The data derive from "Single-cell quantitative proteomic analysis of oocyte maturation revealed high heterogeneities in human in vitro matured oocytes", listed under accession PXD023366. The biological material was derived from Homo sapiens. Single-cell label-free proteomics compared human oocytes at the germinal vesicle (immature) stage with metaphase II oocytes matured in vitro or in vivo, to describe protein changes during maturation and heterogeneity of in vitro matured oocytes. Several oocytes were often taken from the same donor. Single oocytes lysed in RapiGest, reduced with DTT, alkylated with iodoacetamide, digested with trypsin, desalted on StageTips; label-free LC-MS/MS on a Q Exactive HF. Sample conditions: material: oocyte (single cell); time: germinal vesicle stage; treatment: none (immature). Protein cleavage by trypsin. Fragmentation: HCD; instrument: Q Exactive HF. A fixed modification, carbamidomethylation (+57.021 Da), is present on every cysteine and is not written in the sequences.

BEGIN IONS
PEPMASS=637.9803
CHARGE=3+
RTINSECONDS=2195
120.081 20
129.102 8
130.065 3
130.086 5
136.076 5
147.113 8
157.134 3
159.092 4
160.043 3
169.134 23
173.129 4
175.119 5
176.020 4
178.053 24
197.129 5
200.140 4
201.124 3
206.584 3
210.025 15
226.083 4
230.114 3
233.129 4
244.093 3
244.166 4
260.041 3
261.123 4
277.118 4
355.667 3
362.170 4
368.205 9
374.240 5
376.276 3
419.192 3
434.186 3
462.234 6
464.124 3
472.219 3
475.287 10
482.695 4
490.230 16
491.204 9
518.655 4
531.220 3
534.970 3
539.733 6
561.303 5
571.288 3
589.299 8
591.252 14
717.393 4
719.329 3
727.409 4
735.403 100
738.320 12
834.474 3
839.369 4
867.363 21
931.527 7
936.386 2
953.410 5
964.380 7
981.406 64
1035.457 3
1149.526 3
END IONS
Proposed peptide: FRDGDFENPVPYTGAVK, probability 0.99
Molecular formula: C87H126N22O27 | Monoisotopic mass: 1910.9163 Da | Precursor error: +1.5 ppm | Cleavages seen: 9 of 16 | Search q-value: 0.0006 | Source protein: Endoplasmic reticulum resident protein 29 (ERP29, P30040) | Position in protein: 121-137 | Peptide ends: one end was not made by the enzyme | Order not fixed by the main ion series: F1-D5, P11-Y12, G14-V16
Peak labels: 120.08 -> imm(F) | 129.10 -> y1-H2O | 130.09 -> y1-NH3 | 136.08 -> imm(Y) | 147.11 -> y1 | 169.13 -> internal PV-CO | 197.13 -> internal PV | 226.08 -> internal EN-H2O | 230.11 -> internal TGA | 233.13 -> internal PY-CO | 244.09 -> internal EN | 261.12 -> internal PY | 277.12 -> internal FE | 362.17 -> internal PYT | 368.21 -> y7++ | 374.24 -> y4 | 419.19 -> internal PYTG | 434.19 -> b7++ | 475.29 -> y5 | 482.70 -> b8-NH3++ | 490.23 -> internal PYTGA | 491.20 -> b8++ | 531.22 -> b9-NH3++ | 539.73 -> b9++ | 589.30 -> internal PYTGAV | 591.25 -> b5 | 717.39 -> y7-H2O | 719.33 -> b12++ | 735.40 -> y7 | 738.32 -> b6 | 834.47 -> y8 | 839.37 -> a7 | 867.36 -> b7 | 931.53 -> y9 | 953.41 -> a8 | 964.38 -> b8-NH3 | 981.41 -> b8